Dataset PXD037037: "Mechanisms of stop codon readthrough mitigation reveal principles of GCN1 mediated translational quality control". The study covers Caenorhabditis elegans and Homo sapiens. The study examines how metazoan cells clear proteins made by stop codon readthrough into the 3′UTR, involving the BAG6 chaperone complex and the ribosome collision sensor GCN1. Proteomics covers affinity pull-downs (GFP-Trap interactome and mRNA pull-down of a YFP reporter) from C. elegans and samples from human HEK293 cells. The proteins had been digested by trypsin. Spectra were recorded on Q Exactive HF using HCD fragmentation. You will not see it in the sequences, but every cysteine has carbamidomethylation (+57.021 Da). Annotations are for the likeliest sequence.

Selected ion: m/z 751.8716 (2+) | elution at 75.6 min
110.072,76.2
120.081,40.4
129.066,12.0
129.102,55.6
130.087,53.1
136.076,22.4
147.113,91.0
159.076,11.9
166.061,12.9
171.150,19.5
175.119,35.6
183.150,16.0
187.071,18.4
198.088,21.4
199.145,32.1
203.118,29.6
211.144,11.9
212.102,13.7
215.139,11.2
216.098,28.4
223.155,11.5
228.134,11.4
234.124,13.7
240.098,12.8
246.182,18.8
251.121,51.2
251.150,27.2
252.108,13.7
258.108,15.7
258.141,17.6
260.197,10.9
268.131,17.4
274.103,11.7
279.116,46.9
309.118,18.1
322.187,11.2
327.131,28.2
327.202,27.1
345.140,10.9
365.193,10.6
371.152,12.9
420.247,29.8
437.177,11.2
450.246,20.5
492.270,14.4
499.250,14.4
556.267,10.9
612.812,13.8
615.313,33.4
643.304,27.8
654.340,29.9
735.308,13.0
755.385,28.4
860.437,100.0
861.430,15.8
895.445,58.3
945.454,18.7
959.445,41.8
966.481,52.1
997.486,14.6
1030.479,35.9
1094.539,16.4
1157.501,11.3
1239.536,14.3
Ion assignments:
imm(H) 110.072
imm(F) 120.081
y1-18 129.102
y1-17 130.087
y1 147.113
y2 246.182
a2 251.121
b2 279.116
int(LNH) 365.193
y4 420.247
y9^2+ 499.250
y10^2+ 556.267
y11^2+ 612.812
b5 643.304
y8 860.437
y9 997.486
b11-18 1239.536
Call: FMLNHPEVDSSVK, confident, 99%
PTMs: none
Molecular formula: C66H103N17O21S
Precursor error: +3.4 ppm
Backbone bonds with an ion: 7 of 12
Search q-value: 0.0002
Protein match: 26S proteasome non-ATPase regulatory subunit 6 (rpn-7, Q20585)
Location: 36-48
Protein's organism: Caenorhabditis elegans
Order not fixed by the main ion series: F1-M2, P6-D9
Apparently also in the isolation window: EGASQAGM(ox)TGFGAFR, 2+, precursor 751.84. Ions: y1 175.119, b2 187.071, b3 258.108, y2 322.187, b4 345.140, y4 450.246, y6 654.340, y7 755.385, y9 959.445, y10 1030.479